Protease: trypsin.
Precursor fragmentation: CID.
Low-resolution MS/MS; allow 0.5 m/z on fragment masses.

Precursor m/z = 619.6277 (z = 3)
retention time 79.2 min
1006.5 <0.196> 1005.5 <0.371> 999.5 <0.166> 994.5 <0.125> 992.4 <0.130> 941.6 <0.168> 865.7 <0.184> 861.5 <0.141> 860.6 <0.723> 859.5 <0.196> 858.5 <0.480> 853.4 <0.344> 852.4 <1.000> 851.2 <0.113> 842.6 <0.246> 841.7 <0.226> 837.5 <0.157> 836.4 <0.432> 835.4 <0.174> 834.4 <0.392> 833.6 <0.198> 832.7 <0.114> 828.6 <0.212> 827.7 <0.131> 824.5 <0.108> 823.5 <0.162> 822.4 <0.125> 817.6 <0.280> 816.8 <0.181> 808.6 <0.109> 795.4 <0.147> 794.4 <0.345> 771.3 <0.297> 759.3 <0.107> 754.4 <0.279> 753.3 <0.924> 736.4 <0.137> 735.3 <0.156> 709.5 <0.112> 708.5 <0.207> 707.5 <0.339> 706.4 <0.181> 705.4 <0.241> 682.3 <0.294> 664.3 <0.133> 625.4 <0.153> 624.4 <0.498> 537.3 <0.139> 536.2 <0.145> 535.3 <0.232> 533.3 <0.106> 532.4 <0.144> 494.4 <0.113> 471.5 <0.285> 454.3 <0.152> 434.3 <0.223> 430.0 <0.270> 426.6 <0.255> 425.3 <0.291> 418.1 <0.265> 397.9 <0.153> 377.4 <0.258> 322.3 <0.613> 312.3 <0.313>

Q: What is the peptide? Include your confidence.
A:
1) HSDNVEAVFSM(+15.99)AQIHR (high, 99%)

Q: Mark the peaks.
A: 312.3 [y2], 377.4 [b7^2], 425.3 [y3], 454.3 [b4], 624.4 [y5], 625.4 [y5 13C], 664.3 [b6-H2O], 682.3 [b6], 735.3 [b7-H2O], 753.3 [b7], 771.3 [y6], 834.4 [b8-H2O], 835.4 [b8-H2O 13C], 852.4 [b8], 853.4 [b8 13C], 858.5 [y7], 859.5 [y7 13C], 860.6 [y15^2], 999.5 [b9], 1005.5 [y8], 1006.5 [y8 13C]

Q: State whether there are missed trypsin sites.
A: It has none.

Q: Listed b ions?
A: b4, b6, b7, b8 and b9.

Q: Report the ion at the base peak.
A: The peak at m/z 852.4 is b8: the first 8 residues (HSDNVEAV), charge 1+.

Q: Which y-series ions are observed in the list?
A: y2, y3, y5, y6, y7, y8 and y15.